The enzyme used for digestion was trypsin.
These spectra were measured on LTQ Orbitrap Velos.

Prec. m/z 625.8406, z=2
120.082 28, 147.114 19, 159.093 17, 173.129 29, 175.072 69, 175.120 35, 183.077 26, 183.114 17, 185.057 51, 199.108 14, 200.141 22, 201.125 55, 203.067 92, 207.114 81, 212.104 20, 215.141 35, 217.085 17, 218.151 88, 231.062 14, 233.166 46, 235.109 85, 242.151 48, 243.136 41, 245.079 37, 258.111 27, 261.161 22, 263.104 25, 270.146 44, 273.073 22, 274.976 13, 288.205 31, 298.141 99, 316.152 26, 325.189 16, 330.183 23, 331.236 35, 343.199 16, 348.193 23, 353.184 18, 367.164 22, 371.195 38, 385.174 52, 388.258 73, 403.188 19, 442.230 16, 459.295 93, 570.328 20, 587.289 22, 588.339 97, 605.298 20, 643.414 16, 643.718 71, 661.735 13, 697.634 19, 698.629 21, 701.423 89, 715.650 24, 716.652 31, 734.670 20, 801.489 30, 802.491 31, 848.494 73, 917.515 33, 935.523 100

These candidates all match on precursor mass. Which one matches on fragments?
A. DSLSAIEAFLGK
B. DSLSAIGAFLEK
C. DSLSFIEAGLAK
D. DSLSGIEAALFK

Best fit: C
For the b and y ions, the match counts are 6 for A, 6 for B, 12 for C and 6 for D.

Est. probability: 99%
Labelled peaks: 147.114 y_1; 218.151 y_2; 331.236 y_3; 388.258 y_4; 459.295 y_5; 588.339 y_6; 701.423 y_7; 848.494 y_8; 935.523 y_9; 203.067 b_2; 316.152 b_3; 403.188 b_4; 200.141 y_2-H2O; 201.125 y_2-NH3; 570.328 y_6-H2O; 917.515 y_9-H2O; 185.057 b_2-H2O; 298.141 b_3-H2O; 385.174 b_4-H2O; 175.072 a_2; 207.114 SF-CO internal; 215.141 IE-CO internal; 233.166 FI-CO internal; 235.109 SF internal; 242.151 AGL internal; 243.136 IE internal; 258.111 EAG internal; 261.161 FI internal; 330.183 LSF-H2O internal; 348.193 LSF internal; 371.195 IEAG internal; 120.082 Imm-F